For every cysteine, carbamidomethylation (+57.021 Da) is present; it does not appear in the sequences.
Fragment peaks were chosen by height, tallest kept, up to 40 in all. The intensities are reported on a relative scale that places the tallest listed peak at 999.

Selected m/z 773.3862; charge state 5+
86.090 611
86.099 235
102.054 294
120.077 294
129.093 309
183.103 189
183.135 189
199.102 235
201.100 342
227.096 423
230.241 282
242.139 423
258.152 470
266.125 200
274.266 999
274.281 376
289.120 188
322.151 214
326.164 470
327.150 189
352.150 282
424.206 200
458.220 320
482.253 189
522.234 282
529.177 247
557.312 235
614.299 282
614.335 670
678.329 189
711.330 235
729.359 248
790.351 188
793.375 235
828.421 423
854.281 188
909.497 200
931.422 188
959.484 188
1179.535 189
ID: M[+15.9949]DHEDTHLGKVEIAPEVIEVIAGIAASEVDGVAEM[+15.9949]R (0.60); alternatively another sequence or form (0.40)
Assigned peaks: y8-CH4SO at 828.421 | imm(E) at 102.054 | y4 at 522.234 | y7-CH4SO at 729.359 | b4 at 529.177 | imm(L/I) at 86.099 | y2 at 322.151 | y6 at 678.329 | y11 at 1179.535

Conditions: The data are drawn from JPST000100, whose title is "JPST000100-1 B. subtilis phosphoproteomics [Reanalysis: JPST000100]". The origin of the sample is Bacillus subtilis. The digest was prepared with trypsin. Mass spectrometer used: TripleTOF 5600.